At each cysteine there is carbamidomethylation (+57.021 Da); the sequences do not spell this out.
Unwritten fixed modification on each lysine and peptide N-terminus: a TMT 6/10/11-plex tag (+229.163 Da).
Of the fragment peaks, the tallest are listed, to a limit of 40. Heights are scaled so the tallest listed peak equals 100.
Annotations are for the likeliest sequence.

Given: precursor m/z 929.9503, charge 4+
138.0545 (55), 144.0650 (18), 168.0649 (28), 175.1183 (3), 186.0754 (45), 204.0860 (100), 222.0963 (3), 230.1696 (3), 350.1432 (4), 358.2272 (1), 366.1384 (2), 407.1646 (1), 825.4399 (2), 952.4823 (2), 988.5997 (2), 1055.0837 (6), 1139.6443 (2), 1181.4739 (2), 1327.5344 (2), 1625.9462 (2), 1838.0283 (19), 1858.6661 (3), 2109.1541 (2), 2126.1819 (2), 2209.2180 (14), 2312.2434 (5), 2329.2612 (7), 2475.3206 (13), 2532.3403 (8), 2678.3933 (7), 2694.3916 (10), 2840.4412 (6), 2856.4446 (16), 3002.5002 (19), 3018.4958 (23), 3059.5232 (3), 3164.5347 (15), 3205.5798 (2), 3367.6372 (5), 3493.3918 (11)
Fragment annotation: 175.1183 = y1+ +R | 358.2272 = b1+ +Q | 988.5997 = b4+ +CIK | 1625.9462 = b10+ | 1838.0283 = b12+ +PD | 138.0545 = HexNAc fragment | 144.0650 = HexNAc fragment | 168.0649 = HexNAc-2H2O | 186.0754 = HexNAc-H2O | 204.0860 = HexNAc | 366.1384 = HexHexNAc | 2126.1819 = Y0+ | 2329.2612 = Y1+ | 2475.3206 = Y1+Fuc+ | 2532.3403 = Y2+ | 2678.3933 = Y2+Fuc+ | 2694.3916 = Y3+ | 2856.4446 = Y4+ | 3018.4958 = Y5+ | 230.1696 = tag ion
Proposed sequence: QCIKPGEVVRPDNR carrying about 1591 Da of N-glycan of unsettled composition
Confidence in the match: 0.90
Neutral mass: 3715.772 Da

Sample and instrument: Organism(s): Nematostella vectensis. Sample details: material: decellularized mesoglea (extracellular matrix). The digesting enzyme was trypsin. The peptides were measured on Q Exactive.